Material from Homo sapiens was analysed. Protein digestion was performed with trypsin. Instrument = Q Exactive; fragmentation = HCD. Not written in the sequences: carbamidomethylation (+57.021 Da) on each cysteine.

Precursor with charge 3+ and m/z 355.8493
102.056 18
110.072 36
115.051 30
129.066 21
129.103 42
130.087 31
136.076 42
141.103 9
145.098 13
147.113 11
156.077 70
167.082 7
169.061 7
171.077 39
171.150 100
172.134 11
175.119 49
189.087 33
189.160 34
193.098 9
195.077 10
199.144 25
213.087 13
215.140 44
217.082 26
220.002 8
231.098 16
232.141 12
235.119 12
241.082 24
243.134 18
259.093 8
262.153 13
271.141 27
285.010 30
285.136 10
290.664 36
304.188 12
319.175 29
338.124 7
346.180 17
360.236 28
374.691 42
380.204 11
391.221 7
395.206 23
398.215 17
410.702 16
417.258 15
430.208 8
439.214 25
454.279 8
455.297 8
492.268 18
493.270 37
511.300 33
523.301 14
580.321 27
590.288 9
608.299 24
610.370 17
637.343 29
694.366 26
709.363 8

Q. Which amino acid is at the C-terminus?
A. R (arginine).

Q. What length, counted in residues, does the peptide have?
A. A total of 8 residues.

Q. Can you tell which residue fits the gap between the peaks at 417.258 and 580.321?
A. The residue mass of tyrosine (Y) is 163.063, which matches the gap of 163.063.

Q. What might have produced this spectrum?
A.
1) IEEGGYK[+114.0429]R - 99%

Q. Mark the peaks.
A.
| m/z | ion |
|---|---|
| 102.056 | imm. E |
| 136.076 | imm. Y |
| 175.119 | y1 |
| 215.140 | a2 |
| 243.134 | b2 |
| 290.664 | y3^2 |
| 319.175 | y4^2 |
| 417.258 | y2 |
| 580.321 | y3 |
| 637.343 | y4 |
| 694.366 | y5 |

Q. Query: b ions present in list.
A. b2.